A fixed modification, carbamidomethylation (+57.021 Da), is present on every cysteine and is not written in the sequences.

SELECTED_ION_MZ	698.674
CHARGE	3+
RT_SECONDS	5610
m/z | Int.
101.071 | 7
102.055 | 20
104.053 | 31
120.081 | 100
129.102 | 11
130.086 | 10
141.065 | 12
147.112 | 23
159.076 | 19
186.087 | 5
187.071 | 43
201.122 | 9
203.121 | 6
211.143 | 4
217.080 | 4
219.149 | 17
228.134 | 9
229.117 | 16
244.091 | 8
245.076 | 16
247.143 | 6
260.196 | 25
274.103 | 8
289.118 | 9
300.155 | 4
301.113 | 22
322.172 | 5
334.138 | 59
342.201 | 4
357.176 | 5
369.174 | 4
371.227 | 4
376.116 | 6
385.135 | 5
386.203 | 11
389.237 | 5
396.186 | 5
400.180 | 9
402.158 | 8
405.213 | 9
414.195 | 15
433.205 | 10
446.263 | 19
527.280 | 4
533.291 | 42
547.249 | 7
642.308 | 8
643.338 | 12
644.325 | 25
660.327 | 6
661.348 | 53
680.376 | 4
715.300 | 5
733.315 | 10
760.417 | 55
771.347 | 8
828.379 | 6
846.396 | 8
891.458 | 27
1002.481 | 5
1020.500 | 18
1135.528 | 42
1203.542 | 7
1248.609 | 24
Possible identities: {"GEFVGGADILDEMVQSGEIK": "almost certain, 99%"}
PTMs: none; Calculated monoisotopic mass: 2092.9987 Da; Share of listed intensity explained: 89%; Precursor neutral mass: 2093.000 Da
Fragment ions:
147.112: y1
260.196: y2
389.237: y3
446.263: y4
533.291: y5
661.348: y6
760.417: y7
891.458: y8
1020.500: y9
1135.528: y10
1248.609: y11
187.071: b2
334.138: b3
433.205: b4
547.249: b6
733.315: b8
846.396: b9
1203.542: b12
129.102: y1-H2O
130.086: y1-NH3
371.227: y3-H2O
643.338: y6-H2O
644.325: y6-NH3
322.172: y6-H2O²⁺
1002.481: y9-H2O
715.300: b8-H2O
828.379: b9-H2O
159.076: a2
405.213: a4
186.087: internal GGA
201.122: internal DI-CO
217.080: internal DE-CO
219.149: internal FV-CO
228.134: internal VQ
229.117: internal DI
244.091: internal GAD
245.076: internal DE
247.143: internal FV
274.103: internal SGE
300.155: internal ADI
301.113: internal GGAD
342.201: internal DIL
357.176: internal GADI
376.116: internal DEM
402.158: internal QSGE
101.071: immonium Q
102.055: immonium E
104.053: immonium M
120.081: immonium F

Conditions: The sample was sourced from Marchantia polymorpha. Sample details: run type: fraction series; material: thallus with rhizoids; pooled conditions: Tak-1, Tak-2, Mpfer-1, Mpmri-1; extract: strong cation exchange fractionation; fraction: SCX fraction 6. The digestion used trypsin. Spectra from Q Exactive Plus, fragmentation method HCD.